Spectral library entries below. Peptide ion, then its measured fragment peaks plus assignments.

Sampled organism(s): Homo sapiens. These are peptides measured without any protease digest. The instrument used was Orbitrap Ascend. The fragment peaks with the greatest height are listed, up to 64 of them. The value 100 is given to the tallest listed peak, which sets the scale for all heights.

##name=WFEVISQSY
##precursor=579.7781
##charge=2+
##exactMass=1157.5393
#Mass intensity label
119.0493 6
120.0809 8 imm F
123.0441 6
136.0759 57 imm Y
147.0441 8
159.0921 25 imm W
165.0549 44
170.0601 9
181.0613 9
182.0815 94 y1
198.0877 10 internal-SQ-H2O
199.0717 12
201.1236 6 internal-IS
216.0982 66 internal-SQ
223.1081 20
234.1282 8
247.1111 7
251.1030 20 y2-H2O
253.2278 8
259.1227 7
261.1390 6
263.1540 5
268.0938 9
269.1136 100 y2
277.1186 20 internal-FE
285.1198 6 internal-SQS-H2O
286.1043 9
289.1340 25
299.1393 5
300.1718 8
303.1303 18 internal-SQS
306.1606 46 a2
317.1285 13
334.1561 37 b2
362.1342 7
376.1871 26 internal-FEV
379.1613 13 y3-H2O
397.1722 5 y3
418.1751 7
446.1711 18
449.1670 5
463.1981 74 b3
466.1929 15 y4-H2O
467.1758 15 y4-NH3
484.2044 14 y4
489.2733 11 internal-FEVI
507.4545 14
517.2474 10
528.2823 5
532.2197 8
534.2703 19 a4
545.2399 25
562.2661 73 b4
576.2819 12
630.3326 8
631.2880 9
647.3583 16 a5
649.2974 7
660.2791 10
675.3502 36 b5
744.3740 10 b6-H2O
759.3497 6
762.3849 9 b6
890.4437 6 b7
END
Confidence in the match: near certain